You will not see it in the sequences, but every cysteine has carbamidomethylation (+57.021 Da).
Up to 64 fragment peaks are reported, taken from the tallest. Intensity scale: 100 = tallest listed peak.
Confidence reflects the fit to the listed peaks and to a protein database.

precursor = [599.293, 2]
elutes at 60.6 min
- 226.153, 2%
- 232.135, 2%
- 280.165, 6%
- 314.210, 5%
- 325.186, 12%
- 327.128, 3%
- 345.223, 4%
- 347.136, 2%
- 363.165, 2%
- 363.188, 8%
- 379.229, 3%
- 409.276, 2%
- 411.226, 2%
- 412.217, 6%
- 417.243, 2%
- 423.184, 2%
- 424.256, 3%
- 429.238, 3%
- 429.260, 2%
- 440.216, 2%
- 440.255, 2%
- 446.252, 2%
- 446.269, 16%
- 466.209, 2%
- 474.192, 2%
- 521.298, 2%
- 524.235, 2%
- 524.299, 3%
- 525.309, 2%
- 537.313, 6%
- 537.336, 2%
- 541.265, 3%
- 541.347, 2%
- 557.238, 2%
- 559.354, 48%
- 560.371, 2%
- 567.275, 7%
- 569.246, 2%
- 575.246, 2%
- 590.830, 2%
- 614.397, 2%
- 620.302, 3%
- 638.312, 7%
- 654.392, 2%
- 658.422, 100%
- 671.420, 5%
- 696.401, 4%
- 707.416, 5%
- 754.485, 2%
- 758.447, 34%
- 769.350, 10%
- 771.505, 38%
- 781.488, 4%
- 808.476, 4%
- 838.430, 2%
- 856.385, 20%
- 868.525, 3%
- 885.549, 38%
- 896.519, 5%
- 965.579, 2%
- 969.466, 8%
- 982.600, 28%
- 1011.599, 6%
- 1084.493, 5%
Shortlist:
* IDISMAGFSEK: 90%
Mods: none; Bond coverage: 7 of 10; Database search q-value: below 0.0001
Peaks accounted for: 363.19 y3, 567.28 y5, 638.31 y6, 769.35 y7, 856.39 y8, 969.47 y9, 1084.49 y10, 620.30 y6-H2O, 411.23 b4-H2O, 314.21 a3
Likely co-fragmented peptide: TDPNIVLTLGR [z=2] - 345.22 y3, 446.27 y4, 559.35 y5, 658.42 y6, 771.51 y7, 885.55 y8, 982.60 y9

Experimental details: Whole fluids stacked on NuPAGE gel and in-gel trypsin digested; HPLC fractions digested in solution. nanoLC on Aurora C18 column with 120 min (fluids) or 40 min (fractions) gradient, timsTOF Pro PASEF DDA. Protease: trypsin. MS instrument: timsTOF Pro.